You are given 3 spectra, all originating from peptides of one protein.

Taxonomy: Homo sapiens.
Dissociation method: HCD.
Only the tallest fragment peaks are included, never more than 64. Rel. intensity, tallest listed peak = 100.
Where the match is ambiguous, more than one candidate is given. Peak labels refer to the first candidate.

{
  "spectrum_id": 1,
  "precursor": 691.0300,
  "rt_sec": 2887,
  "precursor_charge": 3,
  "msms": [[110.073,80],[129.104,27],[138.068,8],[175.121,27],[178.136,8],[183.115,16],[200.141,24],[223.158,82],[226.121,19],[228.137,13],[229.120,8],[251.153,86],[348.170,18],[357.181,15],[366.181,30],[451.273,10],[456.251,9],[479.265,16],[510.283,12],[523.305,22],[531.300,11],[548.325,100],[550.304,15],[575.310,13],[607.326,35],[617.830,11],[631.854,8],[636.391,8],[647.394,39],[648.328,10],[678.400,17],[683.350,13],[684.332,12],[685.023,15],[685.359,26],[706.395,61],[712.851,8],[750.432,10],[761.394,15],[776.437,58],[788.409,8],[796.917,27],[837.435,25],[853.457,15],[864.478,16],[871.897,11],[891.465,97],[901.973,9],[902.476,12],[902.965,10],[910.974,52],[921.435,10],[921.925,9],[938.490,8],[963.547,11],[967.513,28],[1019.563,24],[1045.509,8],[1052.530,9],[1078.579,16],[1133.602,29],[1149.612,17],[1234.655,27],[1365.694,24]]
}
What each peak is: [(175.121, "y1 +R"), (451.273, "y3 +YL"), (548.325, "y4 +P"), (647.394, "y5 +V"), (776.437, "y6 +E"), (891.465, "y7 +D"), (1019.563, "y8 +K"), (510.283, "y8 2+"), (1133.602, "y9 +N"), (1234.655, "y10 +T"), (617.830, "y10 2+"), (1365.694, "y11 +M"), (683.350, "y11 2+"), (761.394, "y13 2+ +GV"), (796.917, "y14 2+ +A"), (853.457, "y15 2+ +I"), (910.974, "y16 2+ +D"), (967.513, "y17 2+ +L"), (251.153, "b2 +HL"), (366.181, "b3 +D"), (479.265, "b4 +I"), (550.304, "b5 +A"), (607.326, "b6 +G"), (706.395, "b7 +V"), (837.435, "b8 +M"), (938.490, "b9 +T"), (1052.530, "b10 +N"), (648.328, "b12 2+ +KD"), (712.851, "b13 2+ +E"), (531.300, "y4-NH3"), (788.409, "y14-NH3 2+"), (901.973, "y16-H2O 2+"), (348.170, "b3-H2O"), (223.158, "a2"), (678.400, "a7"), (685.023, "p-H2O 3+"), (685.359, "p-NH3 3+"), (228.137, "int(AGV)"), (229.120, "int(LD)"), (357.181, "int(DIAG)"), (110.073, "Imm-H"), (902.476, "y16-H2O 2+ 13C")]
Interpretation: HLDIAGVMTNKDEVPYLR (near certain, 99%)

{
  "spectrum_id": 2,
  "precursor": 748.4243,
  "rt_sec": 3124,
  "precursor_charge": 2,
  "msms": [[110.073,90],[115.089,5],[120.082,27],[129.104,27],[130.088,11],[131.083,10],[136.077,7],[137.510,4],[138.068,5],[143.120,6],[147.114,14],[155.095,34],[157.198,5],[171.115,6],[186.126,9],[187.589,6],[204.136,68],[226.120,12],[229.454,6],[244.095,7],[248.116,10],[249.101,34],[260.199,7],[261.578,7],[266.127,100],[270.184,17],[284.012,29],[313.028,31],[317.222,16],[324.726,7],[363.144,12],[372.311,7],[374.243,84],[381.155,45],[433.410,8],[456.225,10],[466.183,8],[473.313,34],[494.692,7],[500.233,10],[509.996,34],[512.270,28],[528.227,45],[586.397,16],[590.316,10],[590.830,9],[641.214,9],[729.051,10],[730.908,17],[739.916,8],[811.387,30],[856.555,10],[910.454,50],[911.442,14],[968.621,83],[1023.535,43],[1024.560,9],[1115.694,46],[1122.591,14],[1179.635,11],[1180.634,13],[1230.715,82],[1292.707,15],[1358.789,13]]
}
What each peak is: [(147.114, "y1 +K"), (204.136, "y2 +G"), (317.222, "y3 +L"), (374.243, "y4 +G"), (473.313, "y5 +V"), (586.397, "y6 +L"), (968.621, "y10"), (1115.694, "y11 +F"), (1230.715, "y12 +D"), (1358.789, "y13 +Q"), (266.127, "b2 +HQ"), (381.155, "b3 +D"), (528.227, "b4 +F"), (811.387, "b7 +PSV"), (910.454, "b8 +V"), (1023.535, "b9 +L"), (512.270, "b9 2+"), (1179.635, "b11 +VG"), (590.316, "b11 2+"), (1292.707, "b12 +L"), (129.104, "y1-H2O"), (130.088, "y1-NH3"), (186.126, "y2-H2O"), (248.116, "b2-H2O"), (249.101, "b2-NH3"), (363.144, "b3-H2O"), (500.233, "a4"), (739.916, "p-NH3 2+"), (143.120, "int(GL-CO)"), (171.115, "int(GL)"), (244.095, "int(QD)"), (270.184, "int(LVG)"), (110.073, "Imm-H"), (120.082, "Imm-F"), (1180.634, "b11 13C")]
Interpretation: HQDFPSVVLVGLGK (near certain, 99%)

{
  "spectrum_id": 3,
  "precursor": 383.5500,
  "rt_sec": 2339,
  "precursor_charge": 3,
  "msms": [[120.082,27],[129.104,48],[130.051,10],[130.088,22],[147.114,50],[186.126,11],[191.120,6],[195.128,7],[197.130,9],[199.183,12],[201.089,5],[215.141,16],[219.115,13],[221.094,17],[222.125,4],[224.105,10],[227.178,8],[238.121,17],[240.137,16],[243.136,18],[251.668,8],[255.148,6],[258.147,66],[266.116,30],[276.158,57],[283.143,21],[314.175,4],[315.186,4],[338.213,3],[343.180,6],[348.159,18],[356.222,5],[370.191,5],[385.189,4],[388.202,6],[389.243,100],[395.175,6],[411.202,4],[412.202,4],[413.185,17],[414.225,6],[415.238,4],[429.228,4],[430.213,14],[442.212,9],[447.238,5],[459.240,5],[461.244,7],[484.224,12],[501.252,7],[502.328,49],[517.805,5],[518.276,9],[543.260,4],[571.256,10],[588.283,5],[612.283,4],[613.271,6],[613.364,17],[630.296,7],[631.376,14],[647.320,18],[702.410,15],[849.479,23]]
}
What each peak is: [(147.114, "y1 +K"), (276.158, "y2 +E"), (389.243, "y3 +I"), (195.128, "y3 2+"), (502.328, "y4 +I"), (251.668, "y4 2+"), (631.376, "y5 +E"), (702.410, "y6 +A"), (849.479, "y7 +F"), (447.238, "b3 +(ac)-TRF"), (518.276, "b4 +A"), (647.320, "b5 +E"), (129.104, "y1-H2O"), (130.088, "y1-NH3"), (258.147, "y2-H2O"), (613.364, "y5-H2O"), (283.143, "b2-NH3"), (429.228, "b3-H2O"), (430.213, "b3-NH3"), (501.252, "b4-NH3"), (630.296, "b5-NH3"), (191.120, "int(FA-CO)"), (199.183, "int(II-CO)"), (201.089, "int(AE)"), (215.141, "int(EI-CO)"), (219.115, "int(FA)"), (227.178, "int(II)"), (243.136, "int(EI)"), (314.175, "int(AEI)"), (338.213, "int(EII-H2O)"), (348.159, "int(FAE)"), (356.222, "int(EII)"), (461.244, "int(FAEI)"), (120.082, "Imm-F")]
Interpretation: (ac)-TRFAEIIEK (near certain, 99%)

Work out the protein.
Cytosol aminopeptidase (LAP3, P28838).

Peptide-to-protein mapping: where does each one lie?
HQDFPSVVLVGLGK (90-103), TRFAEIIEK (213-221), HLDIAGVMTNKDEVPYLR (479-496).

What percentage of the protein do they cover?
41 of 519 residues (8%).